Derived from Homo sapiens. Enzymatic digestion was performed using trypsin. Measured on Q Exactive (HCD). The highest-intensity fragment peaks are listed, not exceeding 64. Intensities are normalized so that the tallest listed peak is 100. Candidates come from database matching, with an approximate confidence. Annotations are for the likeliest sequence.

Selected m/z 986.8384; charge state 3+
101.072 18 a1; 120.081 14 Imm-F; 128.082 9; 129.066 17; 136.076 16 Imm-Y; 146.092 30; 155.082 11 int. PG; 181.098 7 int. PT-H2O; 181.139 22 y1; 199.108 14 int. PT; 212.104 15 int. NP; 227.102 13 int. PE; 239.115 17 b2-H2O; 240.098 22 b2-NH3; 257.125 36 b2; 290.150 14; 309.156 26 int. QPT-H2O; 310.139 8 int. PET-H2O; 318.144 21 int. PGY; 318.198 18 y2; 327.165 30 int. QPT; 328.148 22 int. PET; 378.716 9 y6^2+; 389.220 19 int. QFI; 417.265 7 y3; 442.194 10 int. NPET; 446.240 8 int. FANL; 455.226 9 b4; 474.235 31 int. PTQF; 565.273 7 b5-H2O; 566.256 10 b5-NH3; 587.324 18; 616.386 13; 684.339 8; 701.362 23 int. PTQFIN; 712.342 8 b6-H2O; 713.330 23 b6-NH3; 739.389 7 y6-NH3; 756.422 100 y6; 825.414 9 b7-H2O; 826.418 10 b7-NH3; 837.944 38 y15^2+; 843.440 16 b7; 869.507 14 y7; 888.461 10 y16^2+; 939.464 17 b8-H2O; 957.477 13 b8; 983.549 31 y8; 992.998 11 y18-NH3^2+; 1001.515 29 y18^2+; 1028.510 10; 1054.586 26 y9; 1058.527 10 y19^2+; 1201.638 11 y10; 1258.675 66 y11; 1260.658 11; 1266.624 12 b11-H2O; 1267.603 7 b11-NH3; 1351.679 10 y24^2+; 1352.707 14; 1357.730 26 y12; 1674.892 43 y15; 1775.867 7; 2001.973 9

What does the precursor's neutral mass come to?
Take the m/z, subtract 1.00728, multiply what remains by 3, and you get 2957.493 Da.

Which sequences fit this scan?
QQPTQFINPETPGYVGFANLPNQVHR[Label:13C(6)], 0.99

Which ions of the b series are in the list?
b2, b4, b7 and b8.

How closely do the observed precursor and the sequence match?
The calculated value is m/z 986.8366, and the resulting error is +1.8 ppm.